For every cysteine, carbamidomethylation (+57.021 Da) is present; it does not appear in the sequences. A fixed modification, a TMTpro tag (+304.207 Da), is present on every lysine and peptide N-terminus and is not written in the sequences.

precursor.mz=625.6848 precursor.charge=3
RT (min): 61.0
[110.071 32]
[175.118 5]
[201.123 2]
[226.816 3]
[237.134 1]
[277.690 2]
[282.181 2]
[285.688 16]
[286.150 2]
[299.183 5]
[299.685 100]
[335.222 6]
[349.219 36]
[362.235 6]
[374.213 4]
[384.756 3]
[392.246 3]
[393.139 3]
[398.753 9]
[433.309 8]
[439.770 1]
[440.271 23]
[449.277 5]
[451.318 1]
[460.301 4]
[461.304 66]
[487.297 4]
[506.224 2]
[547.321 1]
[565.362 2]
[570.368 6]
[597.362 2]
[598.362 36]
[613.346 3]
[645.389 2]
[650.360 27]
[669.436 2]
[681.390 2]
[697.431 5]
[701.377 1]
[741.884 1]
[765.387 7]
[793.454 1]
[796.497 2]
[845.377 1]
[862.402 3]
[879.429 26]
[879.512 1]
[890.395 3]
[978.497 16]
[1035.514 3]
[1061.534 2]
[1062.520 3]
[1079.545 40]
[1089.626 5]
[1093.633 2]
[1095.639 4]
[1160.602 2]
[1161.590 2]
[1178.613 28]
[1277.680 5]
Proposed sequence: GVHVVTVNDYLAQR [confident, 99%]
Elemental formula: C77[13C]7H136N22[15N]2O24; Calculated mass: 1874.0335 Da; Matched intensity: 88%; Precursor neutral mass: 1874.033 Da; Order not shown by the fragments: A12-Q13
Fragment ions:
y1: 175.118
y3: 374.213
y4: 487.297
y5: 650.360
y6: 765.387
y7: 879.429
y8: 978.497
y9: 1079.545
y10: 1178.613
y11: 1277.680
b1: 362.235
b2: 461.304
b3: 598.362
b3^2+: 299.685
b4: 697.431
b4^2+: 349.219
b5: 796.497
b5^2+: 398.753
b6^2+: 449.277
b9^2+: 613.346
y2-NH3: 286.150
y7-NH3: 862.402
y9-H2O: 1061.534
y9-NH3: 1062.520
y10-H2O: 1160.602
y10-NH3: 1161.590
b6-H2O^2+: 440.271
b8-NH3: 1093.633
b8-NH3^2+: 547.321
a2: 433.309
a3: 570.368
a4: 669.436
internal-VT: 201.123
internal-VH: 237.134
internal-NDY: 393.139
internal-NDYL: 506.224
imm H: 110.071

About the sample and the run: The protein sample was treated with trypsin for digestion. Tandem mass spectra were obtained on Orbitrap Fusion Lumos.